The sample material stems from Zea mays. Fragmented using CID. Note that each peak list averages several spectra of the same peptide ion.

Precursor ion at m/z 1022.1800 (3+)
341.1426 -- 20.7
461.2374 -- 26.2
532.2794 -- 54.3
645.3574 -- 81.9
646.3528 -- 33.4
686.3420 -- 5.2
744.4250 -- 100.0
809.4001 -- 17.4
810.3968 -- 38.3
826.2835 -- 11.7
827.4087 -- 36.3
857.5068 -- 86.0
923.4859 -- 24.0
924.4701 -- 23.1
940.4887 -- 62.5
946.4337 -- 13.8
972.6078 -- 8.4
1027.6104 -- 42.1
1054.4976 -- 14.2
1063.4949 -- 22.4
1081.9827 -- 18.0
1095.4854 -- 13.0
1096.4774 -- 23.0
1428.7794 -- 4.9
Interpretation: EQTLNQLLTEM[Oxidation]DGFEGNTGIIVIAATNR [strong]
Mods: oxidation on M11; Elemental formula: C130H214N36O47S; Share of listed intensity explained: 82%; Bonds covered: 9 of 27
Labelled peaks: 341.14 b3-H2O, 461.24 y4, 532.28 y5, 645.36 y6, 646.35 y6+i, 744.43 y7, 809.40 b7-H2O, 810.40 b7-NH3, 827.41 b7, 857.51 y8, 923.49 b8-NH3, 940.49 b8, 1027.61 y10, 1054.50 y20-NH3^2, 1428.78 y14